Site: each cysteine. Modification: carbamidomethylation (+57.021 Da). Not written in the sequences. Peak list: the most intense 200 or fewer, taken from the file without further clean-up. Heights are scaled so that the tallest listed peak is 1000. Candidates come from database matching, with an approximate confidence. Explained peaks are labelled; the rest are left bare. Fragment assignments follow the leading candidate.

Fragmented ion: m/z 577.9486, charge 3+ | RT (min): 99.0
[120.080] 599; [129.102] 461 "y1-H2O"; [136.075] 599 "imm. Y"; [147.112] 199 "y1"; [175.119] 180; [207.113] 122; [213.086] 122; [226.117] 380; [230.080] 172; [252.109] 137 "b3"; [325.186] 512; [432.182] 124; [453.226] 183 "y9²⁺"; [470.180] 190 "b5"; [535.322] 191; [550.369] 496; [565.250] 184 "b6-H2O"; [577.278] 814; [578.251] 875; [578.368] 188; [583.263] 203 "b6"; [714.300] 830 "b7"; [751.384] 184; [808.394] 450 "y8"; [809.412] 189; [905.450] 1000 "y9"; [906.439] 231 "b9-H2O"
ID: GGHMSLMLPGYNQAAGK
Estimated probability: 99%
Formula: C74H118N22O22S2; Monoisotopic mass: 1730.8232 Da; Share of listed intensity explained: 48%; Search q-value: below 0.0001; Protein match: WD repeat-containing protein 7 (Wdr7, Q920I9); Position in protein: 841-857; Species: Mus musculus; Neutral mass: 1730.824 Da; Residues whose order the peaks leave open: G1-H3, M4-S5, G10-G16

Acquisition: The sample was prepared from Mus musculus. Sample details: material: whole brain lysate immunoprecipitate; treatment: control IgG IP; extract: gel plug in-gel tryptic digest. Proteins were cut into peptides with trypsin. Instrument used: Q Exactive Plus.